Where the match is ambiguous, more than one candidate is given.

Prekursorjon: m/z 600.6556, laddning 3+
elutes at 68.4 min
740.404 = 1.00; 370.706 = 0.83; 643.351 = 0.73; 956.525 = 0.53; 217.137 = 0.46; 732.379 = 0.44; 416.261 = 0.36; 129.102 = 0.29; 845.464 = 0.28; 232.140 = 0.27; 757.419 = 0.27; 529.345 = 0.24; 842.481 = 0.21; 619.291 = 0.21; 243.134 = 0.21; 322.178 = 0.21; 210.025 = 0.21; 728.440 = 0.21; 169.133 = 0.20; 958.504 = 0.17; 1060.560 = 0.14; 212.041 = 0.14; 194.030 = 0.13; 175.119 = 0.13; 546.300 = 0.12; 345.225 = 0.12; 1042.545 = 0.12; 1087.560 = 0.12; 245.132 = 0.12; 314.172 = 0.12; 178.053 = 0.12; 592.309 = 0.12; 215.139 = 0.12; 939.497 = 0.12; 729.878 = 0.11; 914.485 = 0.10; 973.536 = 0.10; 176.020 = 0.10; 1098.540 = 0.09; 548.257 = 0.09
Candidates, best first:
- GGGPAHAAILSQPPGSVAGR | 0.90
Modifications: none
Elemental formula: C77H126N26O24
Mass error: +0.6 ppm
Bonds covered: 9 of 19
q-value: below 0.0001
Source protein: Phosphoenolpyruvate carboxylase (ppc, Q9HXV3)
Species: Pseudomonas aeruginosa
Neutral mass: 1798.945 Da
Peaks accounted for: 740.404 (y8) | 370.706 (y8²⁺) | 643.351 (y7) | 732.379 (b9) | 845.464 (b10) | 232.140 (y2) | 757.419 (y16-H2O²⁺) | 619.291 (b8) | 322.178 (y7²⁺) | 1060.560 (b12) | 175.119 (y1) | 546.300 (y6) | 1042.545 (b12-H2O) | 914.485 (b11-H2O) | 548.257 (b7)

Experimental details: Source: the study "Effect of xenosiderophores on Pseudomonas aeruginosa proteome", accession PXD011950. Sample origin: Pseudomonas aeruginosa PAO1. Experimental condition: strain: PAO1; material: cell lysate; medium: iron-starvation medium. Digested with trypsin. The experiment used Q Exactive as its mass spectrometer.